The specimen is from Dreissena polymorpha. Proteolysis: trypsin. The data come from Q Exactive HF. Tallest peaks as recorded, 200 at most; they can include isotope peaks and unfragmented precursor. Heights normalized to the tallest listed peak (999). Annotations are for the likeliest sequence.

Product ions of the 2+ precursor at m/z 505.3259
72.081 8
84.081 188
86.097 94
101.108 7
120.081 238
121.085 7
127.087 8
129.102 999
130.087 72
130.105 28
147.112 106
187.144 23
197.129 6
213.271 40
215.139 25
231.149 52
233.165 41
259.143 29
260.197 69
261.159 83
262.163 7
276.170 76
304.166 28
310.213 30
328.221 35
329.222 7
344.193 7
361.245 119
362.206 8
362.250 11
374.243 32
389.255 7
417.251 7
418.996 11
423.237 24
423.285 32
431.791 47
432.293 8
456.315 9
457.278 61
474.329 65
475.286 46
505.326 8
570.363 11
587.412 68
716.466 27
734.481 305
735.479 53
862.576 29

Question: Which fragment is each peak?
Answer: y1 +K at 147.11; y2 +L at 260.20; y3 +T at 361.25; y4 +L at 474.33; y5 +L at 587.41; y6 +F at 734.48; y7 +K at 862.58; y7 2+ at 431.79; b2 +FK at 276.17; b3 +F at 423.24; y1-H2O at 129.10; y1-NH3 at 130.09; y4-H2O at 456.32; y6-H2O at 716.47; b2-NH3 at 259.14; precursor 2+ at 505.33; internal LT-CO at 187.14; internal LT-H2O at 197.13; internal LT at 215.14; internal FL-CO at 233.17; internal FL at 261.16; internal LLT-H2O at 310.21; internal LLT at 328.22; internal FLL at 374.24; internal KFL at 389.26; imm K-NH3 at 84.08; imm L/I at 86.10; imm K at 101.11; imm F at 120.08; imm F isotope at 121.09; y1-H2O isotope at 130.11; internal FL isotope at 262.16; internal LLT isotope at 329.22; y3 isotope at 362.25; y7 2+ isotope at 432.29; y6 isotope at 735.48

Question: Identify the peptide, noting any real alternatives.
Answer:
1) FKFLLTLK [0.99]